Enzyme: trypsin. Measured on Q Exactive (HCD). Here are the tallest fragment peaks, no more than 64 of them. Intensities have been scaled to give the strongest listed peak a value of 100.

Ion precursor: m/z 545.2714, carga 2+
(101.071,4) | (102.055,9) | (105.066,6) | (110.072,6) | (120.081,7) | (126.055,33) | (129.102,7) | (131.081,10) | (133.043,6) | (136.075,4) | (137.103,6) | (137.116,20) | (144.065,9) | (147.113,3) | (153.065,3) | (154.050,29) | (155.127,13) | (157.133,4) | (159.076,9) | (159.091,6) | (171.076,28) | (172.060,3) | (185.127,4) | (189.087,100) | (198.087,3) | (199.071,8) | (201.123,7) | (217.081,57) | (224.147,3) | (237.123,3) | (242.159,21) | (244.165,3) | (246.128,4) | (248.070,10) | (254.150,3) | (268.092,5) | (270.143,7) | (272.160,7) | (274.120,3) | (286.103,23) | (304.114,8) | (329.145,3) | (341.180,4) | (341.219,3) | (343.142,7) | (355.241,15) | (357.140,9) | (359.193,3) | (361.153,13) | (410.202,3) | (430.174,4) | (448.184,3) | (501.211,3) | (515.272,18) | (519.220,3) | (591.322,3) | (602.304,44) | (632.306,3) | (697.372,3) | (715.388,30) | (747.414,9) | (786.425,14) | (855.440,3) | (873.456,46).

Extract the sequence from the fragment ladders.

For precursor m/z 545.2714 and charge 2+: neutral mass 1088.528 Da.

Stepping through the y ions from the C-terminus, beginning from water plus a proton (19.018):
y1 155.127: +136.109 = K(+8.01)
y2 242.159: +87.032 = S
y3 355.241: +113.082 = L/I
y4 515.272: +160.031 = C(+57.02)
y5 602.304: +87.032 = S
y6 715.388: +113.084 = L/I
y7 786.425: +71.037 = A
y8 873.456: +87.031 = S
End of the y ladder to MH+: 216.08 = a mass that would fit D + T, or E + S

Reading the b ions from the N-terminus, with a proton (1.007) as the start:
b2 217.081: +216.074 = a mass that would fit D + T, or E + S
b3 304.114: +87.033 = S

These singly charged ions give only part of the sequence: <gap 216.074>SALSC[Carbamidomethyl]LSK[Label:13C(6)15N(2)]. L stands for leucine or isoleucine, which have the same mass.

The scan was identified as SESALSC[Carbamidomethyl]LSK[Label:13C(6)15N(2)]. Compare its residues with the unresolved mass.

216.074 Da is SE, whose residues add up to 216.075.
Calculated mass 1088.526 Da; observed 1088.528 Da.

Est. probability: 0.99
Ions assigned:
- 155.13: y1
- 242.16: y2
- 355.24: y3
- 515.27: y4
- 602.30: y5
- 715.39: y6
- 786.43: y7
- 873.46: y8
- 217.08: b2
- 304.11: b3
- 137.12: y1-H2O
- 224.15: y2-H2O
- 697.37: y6-H2O
- 855.44: y8-H2O
- 199.07: b2-H2O
- 286.10: b3-H2O
- 357.14: b4-H2O
- 189.09: a2
- 131.08: int SA-CO
- 157.13: int AL-CO
- 159.08: int SA
- 185.13: int AL
- 201.12: int LS
- 246.13: int C[Carbamidomethyl]L-CO
- 248.07: int SC[Carbamidomethyl]
- 254.15: int SAL-H2O
- 272.16: int SAL
- 274.12: int C[Carbamidomethyl]L
- 343.14: int LSC[Carbamidomethyl]-H2O
- 359.19: int SALS
- 361.15: int LSC[Carbamidomethyl]
- 448.18: int SC[Carbamidomethyl]LS
- 102.06: immonium E
- 133.04: immonium C(cam)